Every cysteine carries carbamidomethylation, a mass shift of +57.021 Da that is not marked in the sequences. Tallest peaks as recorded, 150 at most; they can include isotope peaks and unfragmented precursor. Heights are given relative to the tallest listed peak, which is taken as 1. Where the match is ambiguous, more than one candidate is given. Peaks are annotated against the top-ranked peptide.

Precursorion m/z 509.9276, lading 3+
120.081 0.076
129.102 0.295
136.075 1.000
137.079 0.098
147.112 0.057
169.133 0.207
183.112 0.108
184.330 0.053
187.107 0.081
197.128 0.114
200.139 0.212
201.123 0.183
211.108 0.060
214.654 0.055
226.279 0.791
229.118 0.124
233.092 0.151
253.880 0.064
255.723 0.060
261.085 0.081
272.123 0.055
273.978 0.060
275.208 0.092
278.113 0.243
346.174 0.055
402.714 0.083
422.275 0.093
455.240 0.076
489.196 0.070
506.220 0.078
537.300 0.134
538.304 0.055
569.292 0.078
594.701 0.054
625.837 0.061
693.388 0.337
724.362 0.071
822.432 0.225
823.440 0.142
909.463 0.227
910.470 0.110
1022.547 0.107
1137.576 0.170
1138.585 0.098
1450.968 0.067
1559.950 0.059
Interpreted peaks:
| m/z | ion |
|---|---|
| 120.08 | imm. F |
| 129.10 | y1-H2O |
| 136.08 | imm. Y |
| 137.08 | imm. Y M+1 |
| 147.11 | y1 |
| 183.11 | int LS-H2O |
| 201.12 | int LS |
| 229.12 | int ID |
| 261.09 | b2-NH3 |
| 272.12 | int GVD |
| 275.21 | y2 |
| 278.11 | b2 |
| 402.71 | y7-H2O 2+ |
| 422.28 | y3 |
| 455.24 | y8 2+ |
| 489.20 | b4-NH3 |
| 506.22 | b4 |
| 537.30 | y4 |
| 538.30 | y4 M+1 |
| 569.29 | y10 2+ |
| 625.84 | y11 2+ |
| 693.39 | y6 |
| 822.43 | y7 |
| 823.44 | y7 M+1 |
| 909.46 | y8 |
| 910.47 | y8 M+1 |
| 1022.55 | y9 |
| 1137.58 | y10 |
| 1138.59 | y10 M+1 |
Proposed peptides:
  YNIDLSEGVDFKK (prob. 0.99)
Modified residues: none | Calculated monoisotopic mass: 1526.7617 Da | Bond coverage: 10 of 12 | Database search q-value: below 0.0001 | Organism: Chlamydomonas reinhardtii | Observed mass: 1526.761 Da

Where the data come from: Organisms in this study: Synechocystis sp. PCC 6803 and Chlamydomonas reinhardtii. The study identifies interaction partners of the chloroplast protein VIA1 and the thylakoid remodelling factor VIPP1, using FLAG and anti-VIPP1 co-immunoprecipitation with mass spectrometry in Chlamydomonas reinhardtii under standard and high light, in wild type and via1 backgrounds, with bead-only or untagged controls. A FLAG IP of a tagged VIA1 ortholog in Synechocystis sp. PCC 6803 tests conservation. The proteins were cleaved with trypsin. Ion dissociation was performed by HCD.